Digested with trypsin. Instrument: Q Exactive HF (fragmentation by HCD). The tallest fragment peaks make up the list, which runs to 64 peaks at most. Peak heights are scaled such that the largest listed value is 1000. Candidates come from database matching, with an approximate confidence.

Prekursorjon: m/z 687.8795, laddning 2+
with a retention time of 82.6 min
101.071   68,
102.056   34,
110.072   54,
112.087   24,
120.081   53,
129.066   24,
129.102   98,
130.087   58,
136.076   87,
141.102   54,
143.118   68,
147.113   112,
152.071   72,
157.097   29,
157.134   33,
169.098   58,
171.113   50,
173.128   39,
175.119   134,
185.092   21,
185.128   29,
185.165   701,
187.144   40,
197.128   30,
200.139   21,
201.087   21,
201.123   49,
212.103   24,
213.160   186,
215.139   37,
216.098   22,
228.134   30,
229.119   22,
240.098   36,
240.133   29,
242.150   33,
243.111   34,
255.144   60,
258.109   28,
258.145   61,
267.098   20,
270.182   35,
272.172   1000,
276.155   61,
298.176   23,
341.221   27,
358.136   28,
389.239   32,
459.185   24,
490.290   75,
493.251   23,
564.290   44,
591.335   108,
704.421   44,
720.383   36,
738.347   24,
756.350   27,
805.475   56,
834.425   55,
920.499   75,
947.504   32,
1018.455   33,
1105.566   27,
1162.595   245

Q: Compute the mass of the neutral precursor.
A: 1373.744 Da. Working: subtract the proton mass 1.00728 from the m/z, then multiply by 2.

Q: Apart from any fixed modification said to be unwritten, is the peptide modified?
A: The answer is no.

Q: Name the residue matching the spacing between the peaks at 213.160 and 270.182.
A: Observed 57.022, residue mass 57.021, matched to glycine (G).

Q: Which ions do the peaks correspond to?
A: 147.113: y1; 276.155: y2; 389.239: y3; 490.290: y4; 591.335: y5; 704.421: y6; 805.475: y7; 920.499: y8; 1105.566: y10; 1162.595: y11; 213.160: b2; 270.182: b3; 129.102: y1-H2O; 130.087: y1-NH3; 258.145: y2-H2O; 185.165: a2; 243.111: GGQ internal; 358.136: GGQD internal; 101.071: Imm-Q; 102.056: Imm-E

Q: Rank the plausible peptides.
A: LVGGQDTLTTIEK, 0.99
Likely also present: AVEQLNGVAFNGR (2+), giving 171.113: b2; 175.119: y1; 493.251: y4; 564.290: y5; 720.383: y7; 834.425: y8; 947.504: y9